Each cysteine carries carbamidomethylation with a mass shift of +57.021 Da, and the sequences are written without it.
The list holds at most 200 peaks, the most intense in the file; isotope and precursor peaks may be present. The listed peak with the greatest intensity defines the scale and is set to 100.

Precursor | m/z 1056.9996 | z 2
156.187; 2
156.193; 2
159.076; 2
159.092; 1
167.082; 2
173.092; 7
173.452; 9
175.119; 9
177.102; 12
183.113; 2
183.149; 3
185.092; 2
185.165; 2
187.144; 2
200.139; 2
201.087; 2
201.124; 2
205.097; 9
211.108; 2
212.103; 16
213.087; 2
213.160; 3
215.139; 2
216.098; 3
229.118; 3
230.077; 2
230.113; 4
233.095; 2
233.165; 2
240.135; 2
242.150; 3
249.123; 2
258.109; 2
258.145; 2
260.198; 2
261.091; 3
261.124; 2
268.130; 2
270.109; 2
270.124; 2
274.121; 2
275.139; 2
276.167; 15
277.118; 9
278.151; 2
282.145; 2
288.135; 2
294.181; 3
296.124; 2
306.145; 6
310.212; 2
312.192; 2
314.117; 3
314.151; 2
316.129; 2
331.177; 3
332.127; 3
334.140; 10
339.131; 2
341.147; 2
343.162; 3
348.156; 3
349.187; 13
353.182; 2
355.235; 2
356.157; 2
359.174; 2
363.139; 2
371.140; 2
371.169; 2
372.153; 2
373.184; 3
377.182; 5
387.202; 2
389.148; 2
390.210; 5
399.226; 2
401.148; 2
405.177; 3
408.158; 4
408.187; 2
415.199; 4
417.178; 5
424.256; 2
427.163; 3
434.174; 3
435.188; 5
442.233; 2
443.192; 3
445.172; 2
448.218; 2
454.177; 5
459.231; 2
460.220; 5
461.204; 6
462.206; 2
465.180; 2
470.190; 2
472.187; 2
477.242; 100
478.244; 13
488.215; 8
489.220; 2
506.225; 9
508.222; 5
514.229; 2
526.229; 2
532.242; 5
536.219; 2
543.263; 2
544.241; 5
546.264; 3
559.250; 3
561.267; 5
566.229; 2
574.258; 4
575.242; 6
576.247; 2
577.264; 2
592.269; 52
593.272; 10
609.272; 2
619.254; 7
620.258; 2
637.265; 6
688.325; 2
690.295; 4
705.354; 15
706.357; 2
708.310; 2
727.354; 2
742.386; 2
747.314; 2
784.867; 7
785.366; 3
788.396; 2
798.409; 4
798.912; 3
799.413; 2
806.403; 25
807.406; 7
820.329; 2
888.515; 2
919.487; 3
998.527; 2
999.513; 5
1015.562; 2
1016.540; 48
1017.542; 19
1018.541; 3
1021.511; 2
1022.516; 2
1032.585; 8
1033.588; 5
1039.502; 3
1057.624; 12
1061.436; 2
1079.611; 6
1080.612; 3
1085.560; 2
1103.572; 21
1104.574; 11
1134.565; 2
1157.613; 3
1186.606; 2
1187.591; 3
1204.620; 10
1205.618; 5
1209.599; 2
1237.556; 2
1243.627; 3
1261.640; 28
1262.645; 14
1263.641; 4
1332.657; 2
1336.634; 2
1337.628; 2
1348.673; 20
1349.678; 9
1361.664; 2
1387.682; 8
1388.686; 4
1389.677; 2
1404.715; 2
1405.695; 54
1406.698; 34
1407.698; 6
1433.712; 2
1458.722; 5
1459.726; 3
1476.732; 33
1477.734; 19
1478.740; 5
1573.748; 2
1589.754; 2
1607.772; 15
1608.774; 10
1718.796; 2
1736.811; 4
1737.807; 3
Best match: ATGFEMAGSGTSPITLN[Deamidated]SNTR (prob. 99%)
Mods: deamidation on N17 | Elemental formula: C87H141N25O34S | Calculated monoisotopic mass: 2111.9793 Da | Backbone bonds with an ion: 19 of 20 | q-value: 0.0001 | Protein match: Autotransporter beta-domain protein (HMPREF0397_0697, D5RBW2) | Position in protein: 930-950 | Neutral mass: 2111.985 Da | Residues the ladder does not order: A1-T2
Annotation: [(159.076, "int. TG"), (167.082, "int. SP-18"), (173.092, "b2"), (175.119, "y1"), (177.102, "int. GF-28"), (185.092, "int. SP"), (187.144, "int. IT-28"), (201.124, "int. LN[Deamidated]-28"), (205.097, "int. GF"), (212.103, "b3-18"), (215.139, "int. IT"), (216.098, "int. NT"), (229.118, "int. LN[Deamidated]"), (230.113, "b3"), (233.095, "int. EM-28"), (249.123, "int. FE-28"), (261.091, "int. EM"), (276.167, "y2"), (277.118, "int. FE"), (288.135, "int. TGF-18"), (294.181, "int. PIT-18"), (306.145, "int. TGF"), (312.192, "int. PIT"), (314.117, "int. EMA-18"), (316.129, "int. GFE-18"), (332.127, "int. EMA"), (334.140, "int. GFE"), (343.162, "int. GTSP"), (349.187, "a4"), (359.174, "b4-18"), (373.184, "y3-17"), (377.182, "b4"), (389.148, "int. EMAG"), (390.210, "y3"), (399.226, "int. TSPI"), (408.158, "int. FEM"), (435.188, "int. TGFE"), (459.231, "y4-18"), (460.220, "y4-17"), (465.180, "int. GFEM"), (477.242, "y4"), (478.244, "y4 isotope"), (488.215, "b5-18"), (489.220, "b5-18 isotope"), (506.225, "b5"), (574.258, "y5-18"), (575.242, "y5-17"), (576.247, "y5-17 isotope"), (592.269, "y5"), (593.272, "y5 isotope"), (609.272, "a6"), (619.254, "b6-18"), (620.258, "b6-18 isotope"), (637.265, "b6"), (688.325, "y6-17"), (690.295, "b7-18"), (705.354, "y6"), (706.357, "y6 isotope"), (708.310, "b7"), (747.314, "b8-18"), (788.396, "y7-18"), (806.403, "y7"), (807.406, "y7 isotope"), (919.487, "y8"), (998.527, "y9-18"), (999.513, "y9-17"), (1016.540, "y9"), (1017.542, "y9 isotope"), (1018.541, "y9 2nd isotope"), (1085.560, "y10-18"), (1103.572, "y10"), (1104.574, "y10 isotope"), (1186.606, "y11-18"), (1187.591, "y11-17"), (1204.620, "y11"), (1205.618, "y11 isotope"), (1243.627, "y12-18"), (1261.640, "y12"), (1262.645, "y12 isotope"), (1263.641, "y12 2nd isotope"), (1348.673, "y13"), (1349.678, "y13 isotope"), (1387.682, "y14-18"), (1388.686, "y14-18 isotope"), (1389.677, "y14-18 2nd isotope"), (1405.695, "y14"), (1406.698, "y14 isotope"), (1407.698, "y14 2nd isotope"), (1458.722, "y15-18"), (1459.726, "y15-18 isotope"), (1476.732, "y15"), (1477.734, "y15 isotope"), (1478.740, "y15 2nd isotope"), (1589.754, "y16-18"), (1607.772, "y16"), (1608.774, "y16 isotope"), (1718.796, "y17-18"), (1736.811, "y17"), (1737.807, "y17 isotope")]

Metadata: Material from Fusobacterium nucleatum subsp. nucleatum ATCC 23726 was analysed. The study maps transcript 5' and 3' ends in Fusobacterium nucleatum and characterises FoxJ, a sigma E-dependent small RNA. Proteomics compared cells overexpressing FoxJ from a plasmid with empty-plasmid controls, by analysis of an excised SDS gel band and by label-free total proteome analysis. Recorded for this sample: strain: ATCC 23726; material: cells; genome: NZ_CP028109.1. Protein cleavage by trypsin. Tandem mass spectra were obtained on Orbitrap Fusion by means of HCD fragmentation.